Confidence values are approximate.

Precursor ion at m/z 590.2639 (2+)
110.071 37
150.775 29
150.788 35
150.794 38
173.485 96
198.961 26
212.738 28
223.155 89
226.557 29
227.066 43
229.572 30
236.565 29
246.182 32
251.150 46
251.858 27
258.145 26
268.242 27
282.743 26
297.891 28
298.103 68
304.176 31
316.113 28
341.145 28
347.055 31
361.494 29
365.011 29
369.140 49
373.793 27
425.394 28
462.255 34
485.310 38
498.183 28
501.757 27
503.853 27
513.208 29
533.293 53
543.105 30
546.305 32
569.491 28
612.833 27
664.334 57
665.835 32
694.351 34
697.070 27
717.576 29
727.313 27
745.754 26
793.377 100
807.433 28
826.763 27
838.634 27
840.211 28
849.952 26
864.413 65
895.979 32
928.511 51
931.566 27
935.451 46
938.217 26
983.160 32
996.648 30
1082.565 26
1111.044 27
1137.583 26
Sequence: EDAAEMADTVK
Reliability: 99%
PTMs: none; Elemental formula: C47H78N12O21S; Monoisotopic mass: 1178.5125 Da; Taxon: Chlamydomonas reinhardtii; Precursor neutral mass: 1178.513 Da; Order not fixed by the main ion series: E1-D2, D8-T9, V10-K11
Peak assignments:
110.071 37 none
150.775 29 none
150.788 35 none
150.794 38 none
173.485 96 none
198.961 26 none
212.738 28 none
223.155 89 none
226.557 29 none
227.066 43 b_2-H2O
229.572 30 none
236.565 29 none
246.182 32 y_2
251.150 46 none
251.858 27 none
258.145 26 y_5-H2O(2+)
268.242 27 none
282.743 26 none
297.891 28 none
298.103 68 b_3-H2O
304.176 31 none
316.113 28 b_3
341.145 28 none
347.055 31 none
361.494 29 none
365.011 29 none
369.140 49 b_4-H2O
373.793 27 none
425.394 28 none
462.255 34 y_4
485.310 38 none
498.183 28 b_5-H2O
501.757 27 none
503.853 27 none
513.208 29 none
533.293 53 y_5
543.105 30 none
546.305 32 none
569.491 28 none
612.833 27 none
664.334 57 y_6
665.835 32 none
694.351 34 none
697.070 27 none
717.576 29 none
727.313 27 none
745.754 26 none
793.377 100 y_7
807.433 28 none
826.763 27 none
838.634 27 none
840.211 28 none
849.952 26 none
864.413 65 y_8
895.979 32 none
928.511 51 none
931.566 27 none
935.451 46 y_9
938.217 26 none
983.160 32 none
996.648 30 none
1082.565 26 none
1111.044 27 none
1137.583 26 none

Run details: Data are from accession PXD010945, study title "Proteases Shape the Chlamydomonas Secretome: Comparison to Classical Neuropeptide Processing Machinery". Sample source (organism): Chlamydomonas reinhardtii. Soluble mating secretome separated by SDS-PAGE, gel slices in-gel digested with trypsin; nanoUPLC C18 reversed-phase, 3-35% acetonitrile gradient, Orbitrap Fusion DDA; Mascot search. The protease used was trypsin. The instrument was Orbitrap Fusion.